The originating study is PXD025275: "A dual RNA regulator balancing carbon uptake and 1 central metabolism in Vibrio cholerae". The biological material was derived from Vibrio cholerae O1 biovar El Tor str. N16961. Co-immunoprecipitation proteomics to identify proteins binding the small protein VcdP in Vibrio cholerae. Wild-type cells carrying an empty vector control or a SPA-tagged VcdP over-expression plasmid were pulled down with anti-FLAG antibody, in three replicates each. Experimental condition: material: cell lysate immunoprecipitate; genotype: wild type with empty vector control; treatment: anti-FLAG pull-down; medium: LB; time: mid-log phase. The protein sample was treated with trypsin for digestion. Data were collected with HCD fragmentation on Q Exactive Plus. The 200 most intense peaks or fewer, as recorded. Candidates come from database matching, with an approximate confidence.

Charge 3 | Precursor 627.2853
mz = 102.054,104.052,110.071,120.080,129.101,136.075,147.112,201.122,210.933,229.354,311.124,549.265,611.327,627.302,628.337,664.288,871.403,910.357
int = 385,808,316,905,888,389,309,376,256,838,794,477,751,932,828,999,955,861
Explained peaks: 102.054: imm. E | 104.052: imm. M | 110.071: imm. H | 120.080: imm. F | 129.101: y1-H2O+ | 147.112: y1+ | 549.265: y5+ | 611.327: b6+ | 664.288: y6+ | 871.403: b8+ | 910.357: y8+
Interpretation: GGVHFLMEVDMDAAMEK
Assignment confidence: 90%
Not ruled out: nothing close
Modifications: none | Calculated monoisotopic mass: 1878.8314 Da | Backbone bonds with an ion: 6 of 16 | Protein match: Protein translocase subunit SecD (secD, Q9KTY7) | Protein positions: 129-145 | Protein's organism: Vibrio cholerae | Precursor neutral mass: 1878.834 Da | Order not fixed by the main ion series: G1-L6, M7-E8, D10-M11, A13-E16